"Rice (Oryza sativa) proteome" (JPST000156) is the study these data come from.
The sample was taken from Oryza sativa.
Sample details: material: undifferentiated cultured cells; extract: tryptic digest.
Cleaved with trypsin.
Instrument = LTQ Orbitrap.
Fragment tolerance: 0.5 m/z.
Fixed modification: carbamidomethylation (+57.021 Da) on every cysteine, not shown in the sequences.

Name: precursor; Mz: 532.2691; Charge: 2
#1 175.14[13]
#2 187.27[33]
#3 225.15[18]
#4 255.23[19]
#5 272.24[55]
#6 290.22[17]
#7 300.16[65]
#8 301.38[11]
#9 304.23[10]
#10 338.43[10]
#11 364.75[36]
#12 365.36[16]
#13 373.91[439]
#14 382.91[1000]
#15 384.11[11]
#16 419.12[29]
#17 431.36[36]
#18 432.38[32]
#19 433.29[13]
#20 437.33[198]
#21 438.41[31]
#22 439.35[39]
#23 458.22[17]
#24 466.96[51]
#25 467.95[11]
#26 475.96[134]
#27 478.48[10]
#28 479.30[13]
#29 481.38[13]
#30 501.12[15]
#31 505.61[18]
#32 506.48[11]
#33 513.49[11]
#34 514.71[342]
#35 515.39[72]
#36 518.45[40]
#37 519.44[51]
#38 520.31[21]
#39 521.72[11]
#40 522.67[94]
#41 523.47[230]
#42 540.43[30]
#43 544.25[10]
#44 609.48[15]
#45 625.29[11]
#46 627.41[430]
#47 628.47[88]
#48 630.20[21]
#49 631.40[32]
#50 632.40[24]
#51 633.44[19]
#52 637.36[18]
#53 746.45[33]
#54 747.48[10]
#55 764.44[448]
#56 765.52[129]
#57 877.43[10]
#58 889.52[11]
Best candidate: IWHSTTYR [low, 50%]; or LWHSTTYR [low, 50%]
Leucine and isoleucine cannot be told apart here.
Neutral mass: 1062.524 Da
Fragment matches (first sequence): y3 (439.35); y4 (540.43); y5 (627.41); y6 (764.44); y6^2+ (382.91); y7^2+ (475.96); b2 (300.16); b3 (437.33); y6-H2O (746.45); y6-H2O^2+ (373.91); a2 (272.24); precursor-H2O^2+ (523.47); b3 isotope (438.41); y5 isotope (628.47); y6 isotope (765.52)